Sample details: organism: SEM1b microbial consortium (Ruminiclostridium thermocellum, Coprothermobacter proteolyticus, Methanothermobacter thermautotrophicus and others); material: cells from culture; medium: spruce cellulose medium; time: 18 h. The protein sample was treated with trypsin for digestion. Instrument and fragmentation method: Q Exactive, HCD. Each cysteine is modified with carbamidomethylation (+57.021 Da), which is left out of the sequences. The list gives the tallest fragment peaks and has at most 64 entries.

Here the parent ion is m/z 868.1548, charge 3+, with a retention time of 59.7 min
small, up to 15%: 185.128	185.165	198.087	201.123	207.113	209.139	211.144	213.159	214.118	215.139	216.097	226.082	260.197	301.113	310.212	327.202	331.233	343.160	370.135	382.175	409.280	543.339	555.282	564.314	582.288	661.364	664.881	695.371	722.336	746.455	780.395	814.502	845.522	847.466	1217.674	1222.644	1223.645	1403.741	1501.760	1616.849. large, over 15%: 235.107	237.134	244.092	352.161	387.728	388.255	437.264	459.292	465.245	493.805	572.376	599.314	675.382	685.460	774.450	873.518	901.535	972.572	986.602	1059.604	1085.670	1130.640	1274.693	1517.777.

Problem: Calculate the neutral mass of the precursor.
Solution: 2601.443 Da, the result of (m/z minus 1.00728) times 3.

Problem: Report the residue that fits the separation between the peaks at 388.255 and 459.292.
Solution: The gap comes to 71.037. The residue that fits is alanine (A), residue mass 71.037.

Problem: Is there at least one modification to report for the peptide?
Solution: No, there is none to report.

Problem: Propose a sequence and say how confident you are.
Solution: HVDIPLVVLVNEGSASASEILAGAIK (99%)

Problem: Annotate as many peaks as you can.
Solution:
internal-LA	185.13
internal-LV-CO	185.17
internal-GSA-H2O	198.09
a2	209.14
internal-IP	211.14
internal-LV	213.16
internal-VN	214.12
internal-GSA	216.10
internal-NE-H2O	226.08
b2	237.13
internal-NE	244.09
y2	260.20
internal-NEG	301.11
internal-PLV	310.21
internal-LVN	327.20
y3	331.23
internal-VNE	343.16
b3	352.16
b7^2	387.73
y4	388.26
internal-PLVV	409.28
b8^2	437.26
y5	459.29
b4	465.25
b9^2	493.81
b10^2	543.34
y6	572.38
b12^2	664.88
b6	675.38
y7	685.46
a7	746.46
b7	774.45
y8	814.50
a8	845.52
b8	873.52
y9	901.54
y10	972.57
b9	986.60
y11	1059.60
b10	1085.67
y12	1130.64
y13	1217.67
y14	1274.69
y15	1403.74
y16	1517.78
y17	1616.85